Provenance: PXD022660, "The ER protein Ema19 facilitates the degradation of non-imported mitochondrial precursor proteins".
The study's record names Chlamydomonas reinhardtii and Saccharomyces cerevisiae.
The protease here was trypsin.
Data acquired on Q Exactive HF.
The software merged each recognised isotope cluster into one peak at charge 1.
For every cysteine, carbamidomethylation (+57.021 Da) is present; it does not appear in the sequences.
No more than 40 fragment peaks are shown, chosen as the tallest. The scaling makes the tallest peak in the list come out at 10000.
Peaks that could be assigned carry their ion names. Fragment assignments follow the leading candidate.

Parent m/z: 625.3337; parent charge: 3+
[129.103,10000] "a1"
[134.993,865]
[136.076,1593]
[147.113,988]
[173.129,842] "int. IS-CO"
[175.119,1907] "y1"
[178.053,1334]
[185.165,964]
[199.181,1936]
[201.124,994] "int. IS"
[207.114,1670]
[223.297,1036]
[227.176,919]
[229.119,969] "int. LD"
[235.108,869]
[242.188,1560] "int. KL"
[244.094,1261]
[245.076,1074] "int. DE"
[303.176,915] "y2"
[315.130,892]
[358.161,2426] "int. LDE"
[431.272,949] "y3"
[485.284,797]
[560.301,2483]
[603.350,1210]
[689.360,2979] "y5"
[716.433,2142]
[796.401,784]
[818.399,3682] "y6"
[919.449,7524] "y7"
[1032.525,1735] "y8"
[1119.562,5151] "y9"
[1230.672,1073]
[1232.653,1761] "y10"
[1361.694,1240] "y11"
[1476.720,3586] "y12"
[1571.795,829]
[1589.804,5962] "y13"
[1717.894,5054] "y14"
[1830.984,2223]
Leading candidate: [+43.0058]-LKLDEISLTEEEKQR
Assignment confidence: fair, 70%
Neutral mass: 1872.979 Da